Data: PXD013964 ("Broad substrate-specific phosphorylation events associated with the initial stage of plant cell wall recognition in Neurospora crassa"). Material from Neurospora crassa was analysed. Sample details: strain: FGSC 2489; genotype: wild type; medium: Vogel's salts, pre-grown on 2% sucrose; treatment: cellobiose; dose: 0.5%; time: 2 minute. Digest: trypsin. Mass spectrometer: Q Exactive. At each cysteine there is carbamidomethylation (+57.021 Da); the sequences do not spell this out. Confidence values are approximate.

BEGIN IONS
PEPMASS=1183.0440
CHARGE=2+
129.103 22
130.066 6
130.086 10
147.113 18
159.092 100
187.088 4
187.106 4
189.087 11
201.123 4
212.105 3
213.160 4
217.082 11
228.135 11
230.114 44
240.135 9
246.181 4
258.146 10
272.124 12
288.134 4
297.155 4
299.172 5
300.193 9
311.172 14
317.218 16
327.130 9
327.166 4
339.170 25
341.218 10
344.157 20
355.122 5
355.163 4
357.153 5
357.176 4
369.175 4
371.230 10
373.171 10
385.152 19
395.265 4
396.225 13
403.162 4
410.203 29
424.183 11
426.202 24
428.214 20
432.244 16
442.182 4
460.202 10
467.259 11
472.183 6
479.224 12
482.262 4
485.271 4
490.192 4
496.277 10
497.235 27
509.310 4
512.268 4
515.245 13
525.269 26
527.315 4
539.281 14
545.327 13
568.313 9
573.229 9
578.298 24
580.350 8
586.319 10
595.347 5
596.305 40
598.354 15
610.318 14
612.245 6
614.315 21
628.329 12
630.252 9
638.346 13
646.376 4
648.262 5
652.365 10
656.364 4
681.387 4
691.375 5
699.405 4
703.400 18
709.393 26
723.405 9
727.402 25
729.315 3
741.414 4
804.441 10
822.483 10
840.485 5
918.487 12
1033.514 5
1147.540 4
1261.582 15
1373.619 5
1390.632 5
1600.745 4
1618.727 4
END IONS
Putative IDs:
- DTWSTGVDIENNDNTGTLDAVK	0.99
Modifications: none; Formula: C98H153N27O41; Calculated monoisotopic mass: 2364.0717 Da; Precursor error: +0.7 ppm; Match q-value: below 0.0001; Source protein: T-complex protein 1 subunit theta (NCU07567, Q7S1Y6); Taxon: Neurospora crassa; Neutral mass: 2364.073 Da; Stretches of unproven order: D1-T2, T5-G6, V7-I9
Identified fragments:
mz,ion
129.103,y1-H2O
130.086,y1-NH3
147.113,y1
159.092,W immonium
189.087,a2
217.082,b2
240.135,int(TGV-H2O)
246.181,y2
258.146,int(TGV)
272.124,int(GVD)
300.193,y3-NH3
317.218,y3
357.176,int(IEN)
373.171,int(TGVD)
385.152,b3-H2O
403.162,b3
432.244,y4
472.183,b4-H2O
490.192,b4
527.315,y5-H2O
545.327,y5
573.229,b5-H2O
630.252,b6-H2O
646.376,y6
648.262,b6
703.400,y7
729.315,b7-H2O
804.441,y8
918.487,y9
1033.514,y10
1147.540,y11
1261.582,y12
1373.619,y13-NH3
1390.632,y13
1600.745,y15-H2O